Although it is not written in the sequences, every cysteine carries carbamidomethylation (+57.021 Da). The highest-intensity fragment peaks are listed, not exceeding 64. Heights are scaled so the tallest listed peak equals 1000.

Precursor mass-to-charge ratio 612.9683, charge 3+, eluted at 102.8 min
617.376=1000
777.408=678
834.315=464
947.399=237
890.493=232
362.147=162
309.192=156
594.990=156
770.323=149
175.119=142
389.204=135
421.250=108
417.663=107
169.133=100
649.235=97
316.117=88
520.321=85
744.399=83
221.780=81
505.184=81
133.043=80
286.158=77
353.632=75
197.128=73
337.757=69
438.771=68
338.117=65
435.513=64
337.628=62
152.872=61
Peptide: GHYM[Oxidation]SGGQLLCPVVFR
Probability correct: 0.99
Competing matches: n/a
Mods: oxidation on M4
Formula: C81H125N23O22S2
Calculated monoisotopic mass: 1835.8811 Da
Measured neutral mass: 1835.883 Da
Order taken from the database: G1-M4, S5-G6, V14-F15
Ion assignments: {"133.043": "imm. C(cam)", "169.133": "internal PV-CO", "175.119": "y1", "197.128": "internal PV", "309.192": "y5++", "316.117": "b6-H2O++", "353.632": "b7++", "389.204": "y6++", "417.663": "b8++", "421.250": "y3", "505.184": "b4", "520.321": "y4", "617.376": "y5", "649.235": "b6", "770.323": "b8-CH4SO", "777.408": "y6", "834.315": "b8", "890.493": "y7", "947.399": "b9"}

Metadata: Species listed for the study: Leishmania tarentolae and Trypanosoma cruzi cruzi. Digestion of the proteins employed trypsin. Source instrument: Q Exactive.